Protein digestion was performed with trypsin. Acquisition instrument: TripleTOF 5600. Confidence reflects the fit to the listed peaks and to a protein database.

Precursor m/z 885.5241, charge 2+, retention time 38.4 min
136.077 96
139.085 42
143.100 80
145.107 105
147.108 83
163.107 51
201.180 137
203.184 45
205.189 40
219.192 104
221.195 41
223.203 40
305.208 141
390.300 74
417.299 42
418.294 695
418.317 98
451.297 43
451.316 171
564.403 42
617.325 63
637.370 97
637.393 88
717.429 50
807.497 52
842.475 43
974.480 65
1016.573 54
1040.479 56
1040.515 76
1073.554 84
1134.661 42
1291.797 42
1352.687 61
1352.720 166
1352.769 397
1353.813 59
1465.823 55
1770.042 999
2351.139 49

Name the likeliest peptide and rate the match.
[+304.2054]-LPAMFVAVGEK[+304.2054]
Estimated confidence: 0.99

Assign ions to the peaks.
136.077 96 none
139.085 42 none
143.100 80 none
145.107 105 none
147.108 83 none
163.107 51 none
201.180 137 none
203.184 45 none
205.189 40 none
219.192 104 none
221.195 41 none
223.203 40 none
305.208 141 none
390.300 74 a1
417.299 42 none
418.294 695 b1
418.317 98 none
451.297 43 none
451.316 171 y1
564.403 42 none
617.325 63 none
637.370 97 none
637.393 88 y3
717.429 50 b4
807.497 52 y5
842.475 43 none
974.480 65 none
1016.573 54 b7-H2O
1040.479 56 none
1040.515 76 none
1073.554 84 none
1134.661 42 none
1291.797 42 none
1352.687 61 none
1352.720 166 none
1352.769 397 y10
1353.813 59 none
1465.823 55 none
1770.042 999 none
2351.139 49 none

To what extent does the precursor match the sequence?
Calculated m/z: 885.5258; error: -1.9 ppm.